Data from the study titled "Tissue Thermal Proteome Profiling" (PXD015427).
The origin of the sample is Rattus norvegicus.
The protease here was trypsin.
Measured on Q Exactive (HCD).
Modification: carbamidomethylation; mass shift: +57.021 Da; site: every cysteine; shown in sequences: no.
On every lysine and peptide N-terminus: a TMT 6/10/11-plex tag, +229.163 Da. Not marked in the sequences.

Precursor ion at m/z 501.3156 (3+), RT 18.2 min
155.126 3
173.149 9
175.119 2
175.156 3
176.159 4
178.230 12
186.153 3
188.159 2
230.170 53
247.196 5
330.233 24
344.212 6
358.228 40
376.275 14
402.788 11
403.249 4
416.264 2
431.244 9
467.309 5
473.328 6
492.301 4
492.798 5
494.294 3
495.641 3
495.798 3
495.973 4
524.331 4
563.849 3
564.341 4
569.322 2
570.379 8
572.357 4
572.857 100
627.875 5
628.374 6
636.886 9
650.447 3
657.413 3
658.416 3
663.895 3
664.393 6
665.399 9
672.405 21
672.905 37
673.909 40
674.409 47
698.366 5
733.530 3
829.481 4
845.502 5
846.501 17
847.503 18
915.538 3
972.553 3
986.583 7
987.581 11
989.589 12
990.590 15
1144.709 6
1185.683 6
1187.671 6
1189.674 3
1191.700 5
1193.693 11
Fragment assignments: 376.275 y1 +K; 733.530 y2 +K; 402.788 y3++ +A; 467.309 y4++ +E; 524.331 y5++ +N; 1144.709 y6 +P; 572.857 y6++; 358.228 b1 +Q; 569.322 b3 +PN; 698.366 b4 +E; 563.849 y6-H2O++; 564.341 y6-NH3++; 330.233 a1; 495.641 p-NH3+++; 230.170 tag ion; 495.973 p-NH3+++ iso1
Top hit: QPNEAKK
Confidence: secure
Elemental formula: C58[13C]12H119N14[15N]3O18 | Monoisotopic mass: 1500.9233 Da | Precursor error: +1.1 ppm | Matched intensity: 40% | Backbone bonds with an ion: 6 of 6 | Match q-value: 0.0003 | Protein match: Serine protease inhibitor A3L (Serpina3l, P05544) | Taxon: Rattus norvegicus | Measured neutral mass: 1500.925 Da | Order not shown by the fragments: none